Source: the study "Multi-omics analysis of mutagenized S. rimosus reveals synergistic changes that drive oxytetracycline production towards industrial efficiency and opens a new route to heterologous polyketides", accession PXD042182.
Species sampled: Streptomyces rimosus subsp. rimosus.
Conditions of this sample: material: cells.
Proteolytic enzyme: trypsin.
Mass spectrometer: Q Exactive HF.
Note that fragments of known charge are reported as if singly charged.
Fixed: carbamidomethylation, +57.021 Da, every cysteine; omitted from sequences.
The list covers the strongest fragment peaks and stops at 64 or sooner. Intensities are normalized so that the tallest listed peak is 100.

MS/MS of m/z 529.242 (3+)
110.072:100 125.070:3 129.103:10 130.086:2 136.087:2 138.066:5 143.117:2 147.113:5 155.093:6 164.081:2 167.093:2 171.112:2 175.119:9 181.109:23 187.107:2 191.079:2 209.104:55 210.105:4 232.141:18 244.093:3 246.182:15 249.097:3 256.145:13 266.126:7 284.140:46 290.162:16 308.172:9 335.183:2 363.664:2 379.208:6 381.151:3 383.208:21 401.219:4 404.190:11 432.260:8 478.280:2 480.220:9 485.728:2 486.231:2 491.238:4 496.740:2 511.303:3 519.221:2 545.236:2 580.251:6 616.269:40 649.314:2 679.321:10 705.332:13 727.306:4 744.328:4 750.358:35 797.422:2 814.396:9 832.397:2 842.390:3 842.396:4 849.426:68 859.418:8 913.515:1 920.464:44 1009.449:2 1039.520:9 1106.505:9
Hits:
  HQDVPAGHQPDGDGR - 99%
Modified residues: none; Formula: C64H96N24O24; Bond coverage: 11 of 14; Organism: Streptomyces rimosus; Peptide ends: one end was not made by the enzyme; Residues whose order the peaks leave open: H1-Q2, A6-G7, G12-D13
Peak assignments: imm H (110.072); y1 (175.119); b3++ (191.079); y2 (232.141); b2-NH3 (249.097); b2 (266.126); y7-H2O++ (363.664); b3 (381.151); y4 (404.190); b4 (480.220); b9++ (485.728); int. PAGHQ (491.238); y5 (519.221); y11-NH3++ (545.236); y6 (616.269); b7 (705.332); y7-NH3 (727.306); y7 (744.328); a8 (814.396); b8 (842.390); y10 (1009.449); y11 (1106.505)